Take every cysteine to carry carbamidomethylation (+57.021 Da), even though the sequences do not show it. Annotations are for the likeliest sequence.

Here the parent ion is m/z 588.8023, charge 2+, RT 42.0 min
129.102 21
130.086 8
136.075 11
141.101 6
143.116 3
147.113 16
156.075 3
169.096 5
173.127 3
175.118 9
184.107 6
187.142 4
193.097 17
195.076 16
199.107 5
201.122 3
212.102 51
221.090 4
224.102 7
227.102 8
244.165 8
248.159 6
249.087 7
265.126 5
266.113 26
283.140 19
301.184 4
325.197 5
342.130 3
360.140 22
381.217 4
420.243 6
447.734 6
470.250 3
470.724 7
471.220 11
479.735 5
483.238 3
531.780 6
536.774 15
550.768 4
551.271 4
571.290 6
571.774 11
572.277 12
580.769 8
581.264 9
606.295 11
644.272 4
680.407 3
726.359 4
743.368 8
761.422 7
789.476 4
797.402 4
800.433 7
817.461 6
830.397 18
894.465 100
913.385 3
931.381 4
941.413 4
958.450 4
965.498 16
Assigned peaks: 360.140 [y3+] | 797.402 [y7+] | 894.465 [y8+] | 447.734 [y8++] | 965.498 [y9+] | 531.780 [y10++] | 212.102 [b2+] | 283.140 [b3+] | 817.461 [b8+] | 342.130 [y3-H2O+] | 195.076 [b2-NH3+] | 265.126 [b3-H2O+] | 266.113 [b3-NH3+] | 800.433 [b8-NH3+] | 184.107 [a2+] | 141.101 [PA-CO internal] | 169.096 [PA internal] | 199.107 [PE-CO internal] | 227.102 [PE internal] | 325.197 [PAR internal]
Call: NPAPARPLPED (99%)
Formula: C51H81N15O17
Calculated monoisotopic mass: 1175.5935 Da
Precursor mass error: -2.9 ppm
Bond coverage: 5 of 10
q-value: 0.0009
Measured neutral mass: 1175.590 Da
Specificity: one end was not made by the enzyme
Order not fixed by the main ion series: A5-L8, P9-D11

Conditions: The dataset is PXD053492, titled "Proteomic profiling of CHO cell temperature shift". The material is from Cricetulus griseus. Protein cleavage by trypsin. MS2 spectra: HCD, acquired on Orbitrap Eclipse.